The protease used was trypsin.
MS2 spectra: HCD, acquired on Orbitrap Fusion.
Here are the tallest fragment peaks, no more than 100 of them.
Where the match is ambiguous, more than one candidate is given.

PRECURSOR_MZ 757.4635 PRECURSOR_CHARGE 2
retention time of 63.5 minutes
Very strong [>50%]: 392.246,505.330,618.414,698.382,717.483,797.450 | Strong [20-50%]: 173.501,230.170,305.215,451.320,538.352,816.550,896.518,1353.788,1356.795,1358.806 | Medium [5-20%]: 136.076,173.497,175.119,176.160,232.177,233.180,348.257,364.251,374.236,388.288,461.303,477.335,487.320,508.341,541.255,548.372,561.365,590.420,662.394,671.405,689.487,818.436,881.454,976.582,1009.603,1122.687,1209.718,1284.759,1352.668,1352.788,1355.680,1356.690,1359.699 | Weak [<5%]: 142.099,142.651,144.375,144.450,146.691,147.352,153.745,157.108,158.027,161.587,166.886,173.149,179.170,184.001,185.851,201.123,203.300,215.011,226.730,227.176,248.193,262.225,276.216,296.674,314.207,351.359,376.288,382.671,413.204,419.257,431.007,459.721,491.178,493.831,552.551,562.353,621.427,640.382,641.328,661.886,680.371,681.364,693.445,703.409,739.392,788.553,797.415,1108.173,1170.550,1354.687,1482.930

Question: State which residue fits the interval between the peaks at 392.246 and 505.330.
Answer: The interval measures 113.084 and matches leucine or isoleucine (L/I), residue mass 113.084.

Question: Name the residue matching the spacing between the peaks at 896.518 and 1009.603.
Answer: For a gap of 113.085, the match is leucine or isoleucine (L/I), with residue mass 113.084.

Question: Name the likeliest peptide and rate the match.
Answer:
* [TMTpro]-SLLVVC[Carbamidomethyl]SK[TMTpro] | 0.99

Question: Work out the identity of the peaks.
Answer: 227.176: int LL, 305.215: intact tag, 364.251: a1, 392.246: b1, 451.320: y1, 477.335: a2, 487.320: b2-H2O, 505.330: b2, 538.352: y2, 590.420: a3, 618.414: b3, 680.371: y3-H2O, 689.487: a4, 698.382: y3, 717.483: b4, 788.553: a5, 797.450: y4, 816.550: b5, 896.518: y5, 976.582: b6, 1009.603: y6, 1122.687: y7

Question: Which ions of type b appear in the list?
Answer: b1, b2, b3, b4, b5 and b6.

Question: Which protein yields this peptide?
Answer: WD repeat-containing protein 7 (Wdr7, Q9ERH3), residues 229 to 236.